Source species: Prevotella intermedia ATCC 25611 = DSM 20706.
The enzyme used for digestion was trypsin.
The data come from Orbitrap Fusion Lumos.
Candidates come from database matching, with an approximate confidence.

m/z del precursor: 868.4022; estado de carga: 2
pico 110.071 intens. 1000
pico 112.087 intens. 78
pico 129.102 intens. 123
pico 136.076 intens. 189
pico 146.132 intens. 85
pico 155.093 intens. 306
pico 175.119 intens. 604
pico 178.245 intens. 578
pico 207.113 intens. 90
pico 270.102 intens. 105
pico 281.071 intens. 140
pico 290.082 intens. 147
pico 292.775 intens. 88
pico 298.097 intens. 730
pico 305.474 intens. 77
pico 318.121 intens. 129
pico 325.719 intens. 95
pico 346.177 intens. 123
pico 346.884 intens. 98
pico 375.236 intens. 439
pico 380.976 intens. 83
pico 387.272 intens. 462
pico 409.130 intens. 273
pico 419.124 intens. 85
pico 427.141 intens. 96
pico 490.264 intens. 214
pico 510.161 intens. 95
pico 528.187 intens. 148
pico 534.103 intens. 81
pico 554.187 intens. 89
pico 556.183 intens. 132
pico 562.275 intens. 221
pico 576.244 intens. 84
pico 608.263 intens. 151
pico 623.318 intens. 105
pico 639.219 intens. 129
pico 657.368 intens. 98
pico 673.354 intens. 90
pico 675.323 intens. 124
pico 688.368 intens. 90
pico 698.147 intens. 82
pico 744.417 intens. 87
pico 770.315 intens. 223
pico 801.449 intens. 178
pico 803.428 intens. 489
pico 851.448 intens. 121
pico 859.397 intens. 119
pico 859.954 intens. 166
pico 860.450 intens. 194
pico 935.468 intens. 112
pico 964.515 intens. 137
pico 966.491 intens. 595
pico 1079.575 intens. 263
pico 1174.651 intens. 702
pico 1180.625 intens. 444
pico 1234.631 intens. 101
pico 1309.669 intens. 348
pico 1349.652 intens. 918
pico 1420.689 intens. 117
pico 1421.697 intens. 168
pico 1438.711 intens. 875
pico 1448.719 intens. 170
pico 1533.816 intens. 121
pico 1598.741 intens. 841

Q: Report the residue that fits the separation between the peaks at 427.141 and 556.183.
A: Gap of 129.042 observed, consistent with residue mass 129.043 for glutamate (E).

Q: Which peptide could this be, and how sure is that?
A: HC[+57.0215]EETLYALEDTVR
Probability correct: 0.99

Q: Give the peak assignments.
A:
mz,ion
175.119,y1 +R
375.236,y3 +TV
490.264,y4 +D
803.428,y7 +ALE
966.491,y8 +Y
1079.575,y9 +L
1180.625,y10 +T
1309.669,y11 +E
1438.711,y12 +E
1598.741,y13 +C[+57.0215]
298.097,b2 +HC[+57.0215]
427.141,b3 +E
556.183,b4 +E
770.315,b6 +TL
1420.689,y12-H2O
409.130,b3-H2O
639.219,b5-H2O
270.102,a2
528.187,a4
859.397,prec-H2O^2
290.082,int(C[+57.0215]E)
419.124,int(C[+57.0215]EE)
110.071,Imm-H
112.087,Imm-R-NH3
136.076,Imm-Y
1421.697,y12-H2O M+1
Likely also present: YAGNRPLYIGEDVLR, 2+, precursor 868.46. Ions: y3 387.272, b5 562.275, y6 688.368, y7 801.449, y8 964.515, y10 1174.651, b11 1234.631, b12 1349.652, b13 1448.719